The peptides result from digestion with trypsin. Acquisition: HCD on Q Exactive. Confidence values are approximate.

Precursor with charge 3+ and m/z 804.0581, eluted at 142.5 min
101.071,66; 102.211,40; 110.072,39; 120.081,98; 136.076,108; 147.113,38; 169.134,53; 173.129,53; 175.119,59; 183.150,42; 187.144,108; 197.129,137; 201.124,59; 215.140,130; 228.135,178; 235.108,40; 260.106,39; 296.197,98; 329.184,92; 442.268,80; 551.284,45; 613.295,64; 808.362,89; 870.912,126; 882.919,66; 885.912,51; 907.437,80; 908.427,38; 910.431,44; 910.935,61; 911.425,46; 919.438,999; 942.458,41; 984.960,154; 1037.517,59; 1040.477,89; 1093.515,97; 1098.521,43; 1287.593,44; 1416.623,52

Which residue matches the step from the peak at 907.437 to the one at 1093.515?
Taking the difference yields 186.078, in agreement with tryptophan (W), residue mass 186.079.

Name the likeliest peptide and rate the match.
1) ITVQMPPNIEGHWVSTGC[Carbamidomethyl]EVR, 0.99

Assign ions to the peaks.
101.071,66 immonium Q; 102.211,40 ?; 110.072,39 immonium H; 120.081,98 ?; 136.076,108 ?; 147.113,38 ?; 169.134,53 ?; 173.129,53 internal-TV-CO; 175.119,59 y1; 183.150,42 ?; 187.144,108 a2; 197.129,137 b2-H2O; 201.124,59 internal-TV; 215.140,130 b2; 228.135,178 internal-VQ; 235.108,40 ?; 260.106,39 internal-QM; 296.197,98 b3-H2O; 329.184,92 internal-TVQ; 442.268,80 b4; 551.284,45 internal-PPNIE; 613.295,64 ?; 808.362,89 y7; 870.912,126 y15++; 882.919,66 ?; 885.912,51 ?; 907.437,80 y8; 908.427,38 ?; 910.431,44 y16-H2O++; 910.935,61 y16-H2O++ 13C; 911.425,46 ?; 919.438,999 y16++; 942.458,41 ?; 984.960,154 y17++; 1037.517,59 ?; 1040.477,89 y18-NH3++; 1093.515,97 y9; 1098.521,43 y19++; 1287.593,44 y11; 1416.623,52 ?

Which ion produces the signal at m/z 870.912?
Ion y15++ is the peak at m/z 870.912: the last 15 residues (PNIEGHWVSTGCEVR), charge 2+.